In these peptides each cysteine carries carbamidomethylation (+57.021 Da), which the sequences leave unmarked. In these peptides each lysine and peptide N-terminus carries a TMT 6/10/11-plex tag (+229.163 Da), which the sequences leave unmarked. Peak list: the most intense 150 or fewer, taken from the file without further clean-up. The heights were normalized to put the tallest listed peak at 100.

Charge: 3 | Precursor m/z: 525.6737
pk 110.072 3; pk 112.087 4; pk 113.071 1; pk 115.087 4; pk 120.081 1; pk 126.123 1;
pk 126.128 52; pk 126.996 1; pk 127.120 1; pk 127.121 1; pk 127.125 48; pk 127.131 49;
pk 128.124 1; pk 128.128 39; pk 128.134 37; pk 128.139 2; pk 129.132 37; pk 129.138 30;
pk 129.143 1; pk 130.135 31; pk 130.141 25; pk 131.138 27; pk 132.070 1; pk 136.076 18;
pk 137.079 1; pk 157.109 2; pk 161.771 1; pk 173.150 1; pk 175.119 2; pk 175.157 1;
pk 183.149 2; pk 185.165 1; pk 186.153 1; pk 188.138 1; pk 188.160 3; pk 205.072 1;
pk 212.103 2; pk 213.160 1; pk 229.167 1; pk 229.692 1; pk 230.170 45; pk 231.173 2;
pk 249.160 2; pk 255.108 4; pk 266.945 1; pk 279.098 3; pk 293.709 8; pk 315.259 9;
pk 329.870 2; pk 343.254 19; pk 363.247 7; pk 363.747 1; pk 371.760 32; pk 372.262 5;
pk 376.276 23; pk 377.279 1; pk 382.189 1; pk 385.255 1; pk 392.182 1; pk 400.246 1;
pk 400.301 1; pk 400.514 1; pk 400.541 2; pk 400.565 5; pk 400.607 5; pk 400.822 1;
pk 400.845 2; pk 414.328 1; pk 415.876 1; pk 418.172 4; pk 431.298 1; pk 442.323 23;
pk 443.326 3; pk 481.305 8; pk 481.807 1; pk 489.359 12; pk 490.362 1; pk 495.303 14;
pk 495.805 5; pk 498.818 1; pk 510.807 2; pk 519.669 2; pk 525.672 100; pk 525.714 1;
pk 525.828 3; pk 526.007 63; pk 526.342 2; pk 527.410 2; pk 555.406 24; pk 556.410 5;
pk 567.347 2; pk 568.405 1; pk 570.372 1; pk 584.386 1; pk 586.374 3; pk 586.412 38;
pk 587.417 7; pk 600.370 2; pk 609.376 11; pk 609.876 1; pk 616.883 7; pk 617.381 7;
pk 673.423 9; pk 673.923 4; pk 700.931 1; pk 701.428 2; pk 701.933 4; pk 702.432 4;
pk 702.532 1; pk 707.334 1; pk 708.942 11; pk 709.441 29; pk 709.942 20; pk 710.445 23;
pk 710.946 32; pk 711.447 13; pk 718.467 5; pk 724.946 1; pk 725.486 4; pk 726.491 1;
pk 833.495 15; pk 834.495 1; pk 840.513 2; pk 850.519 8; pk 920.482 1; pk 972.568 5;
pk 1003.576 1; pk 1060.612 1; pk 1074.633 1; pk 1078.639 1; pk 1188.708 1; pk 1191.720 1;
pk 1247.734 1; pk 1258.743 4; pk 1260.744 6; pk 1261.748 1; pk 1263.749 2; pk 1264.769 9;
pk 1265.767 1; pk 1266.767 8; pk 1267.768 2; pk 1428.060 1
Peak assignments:
y1 +K 376.28
y2 +L 489.36
y3 +P 586.41
y3++ 293.71
y4++ +R 371.76
y6++ +YD 510.81
y7++ +L 567.35
y8++ +V 616.88
b1 +L 343.25
b2 +V 442.32
b3 +L 555.41
b4 +Y 718.47
b5 +D 833.50
b6++ +R 495.30
b8++ +PL 600.37
y3-H2O 568.41
y4-NH3 725.49
y4-NH3++ 363.25
y5-NH3 840.51
y6-NH3 1003.58
b6-NH3 972.57
a1 315.26
a2 414.33
a3 527.41
precursor-H2O+++ 519.67
precursor+++ 525.67
internal VL-CO 185.17
internal VL 213.16
internal YD 279.10
internal LYD 392.18
Imm-R-NH3 112.09
Imm-Y 136.08
tag ion 230.17
tag reporter 126.12
tag reporter 126.13
tag reporter 127.12
tag reporter 127.12
tag reporter 127.13
tag reporter 127.13
tag reporter 128.12
tag reporter 128.13
tag reporter 128.13
tag reporter 128.14
tag reporter 129.13
tag reporter 129.14
tag reporter 129.14
tag reporter 130.14
tag reporter 130.14
tag reporter 131.14
Imm-Y iso1 137.08
tag ion iso1 231.17
y4-NH3++ iso1 363.75
y4++ iso1 372.26
y1 iso1 377.28
b2 iso1 443.33
y2 iso1 490.36
b6++ iso1 495.81
precursor+++ iso1 526.01
precursor+++ iso2 526.34
b3 iso1 556.41
y3 iso1 587.42
y8++ iso1 617.38
y4-NH3 iso1 726.49
b5 iso1 834.50
Candidate: LVLYDRPLK
Probability correct: 99%
Lower-ranked matches: none found
Modified residues: only the fixed ones
Chemical formula: C69[13C]8H129N15[15N]2O17
Share of listed intensity explained: 76%
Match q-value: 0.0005
Observed mass: 1573.999 Da
Order not shown by the fragments: none

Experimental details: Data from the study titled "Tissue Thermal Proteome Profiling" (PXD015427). The sample is from Rattus norvegicus. The digest was prepared with trypsin. Data were collected with HCD fragmentation on Q Exactive.